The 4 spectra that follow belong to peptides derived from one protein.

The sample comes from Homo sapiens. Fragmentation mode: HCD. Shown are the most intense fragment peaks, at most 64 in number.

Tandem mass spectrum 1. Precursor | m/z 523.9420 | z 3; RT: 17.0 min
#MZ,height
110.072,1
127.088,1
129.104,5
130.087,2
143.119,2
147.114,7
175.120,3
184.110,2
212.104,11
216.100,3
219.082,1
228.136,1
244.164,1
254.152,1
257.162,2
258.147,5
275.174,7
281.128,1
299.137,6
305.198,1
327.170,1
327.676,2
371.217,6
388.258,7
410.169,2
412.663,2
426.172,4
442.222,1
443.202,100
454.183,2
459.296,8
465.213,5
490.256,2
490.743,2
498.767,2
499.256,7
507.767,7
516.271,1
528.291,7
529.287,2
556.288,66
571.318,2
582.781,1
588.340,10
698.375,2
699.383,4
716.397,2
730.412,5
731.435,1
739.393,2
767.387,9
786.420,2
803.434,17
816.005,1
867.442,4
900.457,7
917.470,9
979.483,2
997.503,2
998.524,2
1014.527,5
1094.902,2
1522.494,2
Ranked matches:
1) RGGGDLPNSQEALQK - confident
Ions assigned: 129.10 is y1-H2O | 130.09 is y1-NH3 | 147.11 is y1 | 184.11 is internal PN-CO | 212.10 is internal PN | 216.10 is internal SQ | 257.16 is y2-H2O | 258.15 is y2-NH3 | 275.17 is y2 | 281.13 is internal PNS-H2O | 299.14 is internal PNS | 327.17 is b7(2+) | 388.26 is y3 | 426.17 is b5-NH3 | 443.20 is b5 | 459.30 is y4 | 498.77 is y9-H2O(2+) | 499.26 is y9-NH3(2+) | 507.77 is y9(2+) | 528.29 is a6 | 556.29 is b6 | 571.32 is y5-NH3 | 582.78 is b12-H2O(2+) | 588.34 is y5 | 716.40 is y6 | 739.39 is a8 | 767.39 is b8 | 803.43 is y7 | 917.47 is y8 | 997.50 is y9-NH3 | 1014.53 is y9

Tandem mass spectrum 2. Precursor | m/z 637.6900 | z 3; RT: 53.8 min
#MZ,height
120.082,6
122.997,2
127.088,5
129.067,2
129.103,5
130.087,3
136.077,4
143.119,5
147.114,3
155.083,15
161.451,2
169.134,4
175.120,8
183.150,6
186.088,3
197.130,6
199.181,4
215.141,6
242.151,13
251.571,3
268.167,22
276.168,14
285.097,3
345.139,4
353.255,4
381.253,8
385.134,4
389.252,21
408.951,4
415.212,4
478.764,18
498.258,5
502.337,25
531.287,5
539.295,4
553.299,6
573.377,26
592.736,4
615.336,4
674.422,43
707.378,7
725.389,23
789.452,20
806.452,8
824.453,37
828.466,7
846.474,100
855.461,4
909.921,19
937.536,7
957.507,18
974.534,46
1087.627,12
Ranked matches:
1) GPLLGDTAVIQGDTALITR - fairly confident
Ions assigned: 127.09 is a2 | 155.08 is b2 | 175.12 is y1 | 186.09 is internal QG | 197.13 is internal IT-H2O | 215.14 is internal IT | 242.15 is internal IQ | 268.17 is b3 | 276.17 is y2 | 353.26 is a4 | 381.25 is b4 | 389.25 is y3 | 478.76 is y9-H2O(2+) | 502.34 is y4 | 553.30 is b6 | 573.38 is y5 | 674.42 is y6 | 707.38 is b8-H2O | 725.39 is b8 | 789.45 is y7 | 806.45 is b9-H2O | 824.45 is b9 | 828.47 is y8-H2O | 846.47 is y8 | 937.54 is b10 | 957.51 is y9-NH3 | 974.53 is y9 | 1087.63 is y10

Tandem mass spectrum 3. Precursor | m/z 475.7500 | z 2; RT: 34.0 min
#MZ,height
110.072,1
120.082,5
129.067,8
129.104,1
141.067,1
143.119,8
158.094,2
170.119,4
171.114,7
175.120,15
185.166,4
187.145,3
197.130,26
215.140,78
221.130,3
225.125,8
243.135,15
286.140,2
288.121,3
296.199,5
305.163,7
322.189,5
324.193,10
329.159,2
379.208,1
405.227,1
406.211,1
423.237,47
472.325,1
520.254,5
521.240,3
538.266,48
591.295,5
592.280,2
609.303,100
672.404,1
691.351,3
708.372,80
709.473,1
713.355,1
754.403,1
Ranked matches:
1) EIVADTFR - fairly confident
Ions assigned: 120.08 is immonium F | 143.12 is internal VA-CO | 158.09 is y1-NH3 | 171.11 is internal VA | 175.12 is y1 | 215.14 is a2 | 225.13 is b2-H2O | 243.14 is b2 | 286.14 is internal VAD | 288.12 is internal ADT | 305.16 is y2-NH3 | 322.19 is y2 | 324.19 is b3-H2O | 405.23 is y3-H2O | 406.21 is y3-NH3 | 423.24 is y3 | 520.25 is y4-H2O | 521.24 is y4-NH3 | 538.27 is y4 | 591.30 is y5-H2O | 592.28 is y5-NH3 | 609.30 is y5 | 691.35 is y6-NH3 | 708.37 is y6

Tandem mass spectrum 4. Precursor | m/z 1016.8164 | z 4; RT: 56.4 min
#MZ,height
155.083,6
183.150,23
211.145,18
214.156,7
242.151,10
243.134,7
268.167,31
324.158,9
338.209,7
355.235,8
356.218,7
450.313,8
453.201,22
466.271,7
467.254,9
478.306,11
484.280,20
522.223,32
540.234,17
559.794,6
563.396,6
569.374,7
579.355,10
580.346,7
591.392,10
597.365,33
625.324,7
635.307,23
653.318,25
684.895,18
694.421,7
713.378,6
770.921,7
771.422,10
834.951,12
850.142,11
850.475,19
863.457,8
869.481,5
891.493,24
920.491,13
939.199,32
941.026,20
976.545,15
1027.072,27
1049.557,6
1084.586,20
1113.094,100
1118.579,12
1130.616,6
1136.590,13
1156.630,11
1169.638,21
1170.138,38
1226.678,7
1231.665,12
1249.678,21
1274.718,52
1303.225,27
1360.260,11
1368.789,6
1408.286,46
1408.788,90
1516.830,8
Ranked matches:
1) QLLELPPEESLPLGPLLGDTAVIQGDTALITRPWSPAR - confident
Ions assigned: 155.08 is internal GP | 183.15 is internal LP-CO | 211.15 is internal LP | 214.16 is a2 | 242.15 is b2 | 243.13 is internal LE | 268.17 is internal PLG | 324.16 is internal PPE | 338.21 is b3-NH3 | 355.24 is b3 | 356.22 is internal LLE | 453.20 is internal PPEE | 466.27 is b4-H2O | 467.25 is b4-NH3 | 478.31 is internal PLGPL | 484.28 is b4 | 540.23 is internal PPEES | 569.37 is a5 | 579.36 is b5-H2O | 591.39 is internal PLGPLL | 597.37 is b5 | 653.32 is internal PPEESL | 684.90 is y12(2+) | 694.42 is b6 | 713.38 is y6 | 770.92 is y14(2+) | 771.42 is y14(2+) iso1 | 834.95 is y15(2+) | 850.14 is y24(3+) | 850.48 is y24(3+) iso1 | 869.48 is y7 | 891.49 is y16(2+) | 939.20 is y27(3+) | 941.03 is y17(2+) | 976.55 is y18(2+) | 1027.07 is y19(2+) | 1049.56 is b9 | 1084.59 is y20(2+) | 1113.09 is y21(2+) | 1118.58 is b10-H2O | 1136.59 is b10 | 1156.63 is y33(3+) | 1169.64 is y22(2+) | 1170.14 is y22(2+) iso1 | 1231.67 is b11-H2O | 1249.68 is b11 | 1274.72 is y24(2+) | 1303.23 is y25(2+) | 1368.79 is y12 | 1408.29 is y27(2+) | 1408.79 is y27(2+) iso1 | 1516.83 is b14

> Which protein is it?
Putative hydrolase DDAH2 (DDAH2, O95865).

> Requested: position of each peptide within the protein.
QLLELPPEESLPLGPLLGDTAVIQGDTALITRPWSPAR (59-96), GPLLGDTAVIQGDTALITR (72-90), EIVADTFR (150-157), RGGGDLPNSQEALQK (237-251).

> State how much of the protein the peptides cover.
Of the 285 residues in the protein, the peptides cover 61, or 21%.